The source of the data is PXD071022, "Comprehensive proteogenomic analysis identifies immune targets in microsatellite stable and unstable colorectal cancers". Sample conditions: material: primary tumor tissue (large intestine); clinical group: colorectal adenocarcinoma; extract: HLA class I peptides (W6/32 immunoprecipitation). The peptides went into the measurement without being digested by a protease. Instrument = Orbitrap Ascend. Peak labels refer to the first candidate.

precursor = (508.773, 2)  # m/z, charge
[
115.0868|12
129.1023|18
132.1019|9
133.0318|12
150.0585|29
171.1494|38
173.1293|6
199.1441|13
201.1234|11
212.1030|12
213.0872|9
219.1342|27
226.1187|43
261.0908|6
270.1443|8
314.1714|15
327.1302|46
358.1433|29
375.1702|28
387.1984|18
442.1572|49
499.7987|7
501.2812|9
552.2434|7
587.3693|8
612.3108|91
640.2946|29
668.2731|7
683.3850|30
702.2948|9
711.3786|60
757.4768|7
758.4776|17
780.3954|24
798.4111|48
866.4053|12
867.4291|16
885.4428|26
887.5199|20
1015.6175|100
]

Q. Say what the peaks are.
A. 132.1019 -> y1 +L, 219.1342 -> y2 +S, 387.1984 -> b3 +RET, 612.3108 -> b5 +PQ, 711.3786 -> b6 +V, 798.4111 -> b7 +S, 885.4428 -> b8 +S, 201.1234 -> y2-H2O, 780.3954 -> b7-H2O, 867.4291 -> b8-H2O, 683.3850 -> a6

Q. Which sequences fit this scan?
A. RETPQVSSL, probability 0.99

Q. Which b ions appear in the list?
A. b3, b5, b6, b7 and b8.

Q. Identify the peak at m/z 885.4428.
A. The annotation at m/z 885.4428 is b8, which stands for the first 8 residues (RETPQVSS), charge 1+.

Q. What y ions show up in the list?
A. y1 and y2.